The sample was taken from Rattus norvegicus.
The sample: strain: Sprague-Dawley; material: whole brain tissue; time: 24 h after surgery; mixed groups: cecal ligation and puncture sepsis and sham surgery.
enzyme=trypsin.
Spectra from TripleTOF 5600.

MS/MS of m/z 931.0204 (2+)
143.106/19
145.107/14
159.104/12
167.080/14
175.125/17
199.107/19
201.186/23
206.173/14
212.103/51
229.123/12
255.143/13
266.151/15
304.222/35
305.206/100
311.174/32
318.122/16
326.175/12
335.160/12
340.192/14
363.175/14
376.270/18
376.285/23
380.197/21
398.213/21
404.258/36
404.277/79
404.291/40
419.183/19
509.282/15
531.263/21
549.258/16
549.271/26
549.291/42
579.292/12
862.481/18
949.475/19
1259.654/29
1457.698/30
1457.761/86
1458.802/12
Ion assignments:
m/z 311.174: internal PNV
m/z 318.122: y2-NH3
m/z 376.285: a1
m/z 404.277: b1
m/z 419.183: y3-NH3
m/z 531.263: y4-H2O
m/z 549.291: y4
m/z 949.475: y8
m/z 1259.654: y11
m/z 1457.761: y13
Best match: (itraq8)-VPTPNVSVVDLTC(cam)R
Assignment confidence: 0.90
Modifications: an iTRAQ 8-plex tag on the N-terminus and carbamidomethylation on C13
Formula: C73[13C]7H137N22[15N]O25S
Precursor error: +9.7 ppm
Intensity explained: 35%
Bond coverage: 4 of 13
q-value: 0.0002
Neutral mass: 1860.026 Da